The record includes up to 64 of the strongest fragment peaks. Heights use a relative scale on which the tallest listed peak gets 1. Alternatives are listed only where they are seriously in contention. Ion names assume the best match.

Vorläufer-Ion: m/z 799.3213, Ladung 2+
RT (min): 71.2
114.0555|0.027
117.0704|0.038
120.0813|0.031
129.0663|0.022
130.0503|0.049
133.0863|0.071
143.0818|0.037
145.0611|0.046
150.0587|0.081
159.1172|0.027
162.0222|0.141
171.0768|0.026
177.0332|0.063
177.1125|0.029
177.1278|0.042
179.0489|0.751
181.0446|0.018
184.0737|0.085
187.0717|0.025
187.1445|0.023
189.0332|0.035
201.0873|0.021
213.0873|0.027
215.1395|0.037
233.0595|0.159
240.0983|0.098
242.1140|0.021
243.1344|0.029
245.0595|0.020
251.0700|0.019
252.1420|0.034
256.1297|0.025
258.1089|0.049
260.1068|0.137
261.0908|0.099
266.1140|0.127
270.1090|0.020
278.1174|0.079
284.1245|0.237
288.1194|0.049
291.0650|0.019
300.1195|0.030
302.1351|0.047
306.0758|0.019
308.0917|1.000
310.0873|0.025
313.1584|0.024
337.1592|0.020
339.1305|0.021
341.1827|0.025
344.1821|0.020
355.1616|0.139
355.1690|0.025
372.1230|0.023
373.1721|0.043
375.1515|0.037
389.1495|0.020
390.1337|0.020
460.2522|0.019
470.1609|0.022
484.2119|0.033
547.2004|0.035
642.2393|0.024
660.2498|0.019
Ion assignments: 284.1245 b3-H2O, 355.1616 b4-H2O, 260.1068 y2-H2O, 261.0908 y2-NH3, 150.0587 y1, 278.1174 y2, 302.1351 b3, 373.1721 b4, 114.0555 b1, 642.2393 b7-H2O, 201.0873 b2, 390.1337 y3-NH3, 389.1495 y3-H2O, 660.2498 b7
Candidate: (ac)-ASTADGDMGETLEQM
ID confidence: 0.99
Not ruled out: n/a
Modifications: acetylation on the N-terminus
Chemical formula: C62H100N16O29S2
Bonds covered: 7 of 14
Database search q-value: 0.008
Organism: Mus musculus
Observed mass: 1596.628 Da
Residues the ladder does not order: D5-D7, M8-E13

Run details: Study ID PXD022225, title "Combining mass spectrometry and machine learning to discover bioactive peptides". Taxon: Mus musculus. The sample: material: liver; strain: C57BL/KS; genotype: Lepr db/+; health: lean control; time: age 15 weeks. The peptides under study were measured in the absence of a protease digestion step. The data were collected using HCD fragmentation.